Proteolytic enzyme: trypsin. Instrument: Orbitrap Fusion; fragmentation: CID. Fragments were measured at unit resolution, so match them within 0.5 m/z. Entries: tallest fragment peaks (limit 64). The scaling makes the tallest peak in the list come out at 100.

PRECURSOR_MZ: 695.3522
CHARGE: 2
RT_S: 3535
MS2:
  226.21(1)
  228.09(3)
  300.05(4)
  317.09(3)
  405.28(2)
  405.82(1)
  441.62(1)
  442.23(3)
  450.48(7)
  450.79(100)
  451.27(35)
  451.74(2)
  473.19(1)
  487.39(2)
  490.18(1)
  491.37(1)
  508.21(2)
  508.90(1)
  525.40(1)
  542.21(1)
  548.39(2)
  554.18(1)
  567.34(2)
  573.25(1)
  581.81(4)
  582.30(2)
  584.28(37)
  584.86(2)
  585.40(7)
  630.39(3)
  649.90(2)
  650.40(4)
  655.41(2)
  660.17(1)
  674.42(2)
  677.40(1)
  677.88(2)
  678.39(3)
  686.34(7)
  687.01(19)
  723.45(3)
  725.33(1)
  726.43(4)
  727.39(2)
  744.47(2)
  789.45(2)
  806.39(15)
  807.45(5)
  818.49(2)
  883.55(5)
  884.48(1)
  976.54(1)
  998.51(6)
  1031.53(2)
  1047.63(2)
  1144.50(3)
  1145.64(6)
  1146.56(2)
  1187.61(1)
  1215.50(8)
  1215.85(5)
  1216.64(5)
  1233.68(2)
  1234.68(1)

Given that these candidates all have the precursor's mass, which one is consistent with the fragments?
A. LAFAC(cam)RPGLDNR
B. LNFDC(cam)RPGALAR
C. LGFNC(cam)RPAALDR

Option B. Matched b and y fragment ions: 1 for A, 14 for B and 1 for C.

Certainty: confident
Marked peaks: y6 (584.28) | y8^2+ (450.79) | y10^2+ (581.81) | b5 (650.40) | b6 (806.39) | b9 (1031.53) | b11 (1215.50) | y7-NH3 (723.45) | y8-NH3 (883.55) | y9-NH3 (998.51) | y10-NH3 (1145.64) | prec-H2O^2+ (686.34) | b6 isotope (807.45) | y8-NH3 isotope (884.48) | y10-NH3 isotope (1146.56)